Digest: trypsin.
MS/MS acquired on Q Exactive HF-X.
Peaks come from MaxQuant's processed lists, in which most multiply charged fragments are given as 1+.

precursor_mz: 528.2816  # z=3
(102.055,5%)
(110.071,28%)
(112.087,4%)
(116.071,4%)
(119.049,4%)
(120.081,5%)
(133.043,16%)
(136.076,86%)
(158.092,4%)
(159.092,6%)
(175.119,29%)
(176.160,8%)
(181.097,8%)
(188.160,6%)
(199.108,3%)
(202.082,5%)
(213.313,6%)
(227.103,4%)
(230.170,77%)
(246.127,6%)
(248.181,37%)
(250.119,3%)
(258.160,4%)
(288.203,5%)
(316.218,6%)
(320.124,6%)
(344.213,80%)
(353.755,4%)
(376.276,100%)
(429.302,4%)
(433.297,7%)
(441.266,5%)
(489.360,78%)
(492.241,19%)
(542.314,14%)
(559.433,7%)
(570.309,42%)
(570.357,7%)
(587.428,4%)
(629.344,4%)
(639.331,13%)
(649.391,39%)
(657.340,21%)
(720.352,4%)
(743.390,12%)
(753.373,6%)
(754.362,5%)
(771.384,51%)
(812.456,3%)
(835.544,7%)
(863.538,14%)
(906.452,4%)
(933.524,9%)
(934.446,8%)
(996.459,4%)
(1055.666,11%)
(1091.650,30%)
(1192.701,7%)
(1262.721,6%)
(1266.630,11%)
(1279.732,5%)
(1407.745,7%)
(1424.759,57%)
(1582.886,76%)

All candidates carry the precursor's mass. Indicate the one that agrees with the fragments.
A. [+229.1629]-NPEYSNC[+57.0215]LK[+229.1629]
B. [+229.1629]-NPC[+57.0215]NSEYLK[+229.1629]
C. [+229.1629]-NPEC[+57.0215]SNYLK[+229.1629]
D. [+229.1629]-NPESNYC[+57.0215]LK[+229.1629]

D, sequence [+229.1629]-NPESNYC[+57.0215]LK[+229.1629].

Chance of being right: 99%
Annotated peaks:
y1	376.276
imm(Y)	136.076
b1	344.213
y2	489.360
intact tag	230.170
b5	771.384
b3	570.309
y3	649.391
b4	657.340
imm(C(cam))	133.043
a3	542.314
b4-H2O	639.331
a5	743.390
b6	934.446
b5-H2O	753.373
a1	316.218
imm(E)	102.055
internal SN	202.082
b5-NH3	754.362
b2	441.266
a6	906.452
a4	629.344
internal PE	227.103
internal PE-CO	199.108
y4	812.456